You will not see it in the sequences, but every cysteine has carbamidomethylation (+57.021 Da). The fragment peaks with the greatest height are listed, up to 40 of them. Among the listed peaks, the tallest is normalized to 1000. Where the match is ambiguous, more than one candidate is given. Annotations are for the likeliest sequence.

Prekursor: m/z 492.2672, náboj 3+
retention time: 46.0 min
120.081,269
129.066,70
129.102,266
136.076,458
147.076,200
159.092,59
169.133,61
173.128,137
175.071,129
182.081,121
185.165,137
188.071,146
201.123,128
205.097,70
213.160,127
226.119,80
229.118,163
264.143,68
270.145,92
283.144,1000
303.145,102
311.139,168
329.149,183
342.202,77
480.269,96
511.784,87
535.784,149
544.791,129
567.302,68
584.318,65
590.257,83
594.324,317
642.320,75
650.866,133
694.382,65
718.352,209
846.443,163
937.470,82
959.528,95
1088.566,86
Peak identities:
| m/z | ion |
|---|---|
| 303.145 | y2 +HF |
| 590.257 | y5 +EAS |
| 718.352 | y6 +K |
| 846.443 | y7 +K |
| 959.528 | y8 +I |
| 480.269 | y8^2+ |
| 1088.566 | y9 +E |
| 544.791 | y9^2+ |
| 594.324 | y10^2+ +V |
| 650.866 | y11^2+ +I |
| 694.382 | y12^2+ +S |
| 175.071 | b2 +SS |
| 535.784 | y9-H2O^2+ |
| 270.145 | b3-H2O |
| 147.076 | a2 |
| 342.202 | IVE internal |
| 120.081 | imm(F) |
Interpretation: SSIVEIKKEASHF (near certain)
Precursor error: -2.0 ppm | Explained intensity: 39% | From protein: Synaptosomal-associated protein 47 (SNAP47, Q5SQN1) | Residues: 96-108 | Precursor neutral mass: 1473.780 Da | Residues the ladder does not order: E9-S11, H12-F13

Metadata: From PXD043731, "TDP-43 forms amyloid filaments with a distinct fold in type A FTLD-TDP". Sample species: Homo sapiens. Sarkosyl-insoluble, pronase-treated TDP-43 filaments dissolved in HFIP, reduced, alkylated, chymotrypsin-digested, STAGE-tip fractionated; nanoLC C18 (HSS T3) on Orbitrap Eclipse, DDA HCD MS2. Digest: chymotrypsin. Measured on Orbitrap Eclipse (HCD).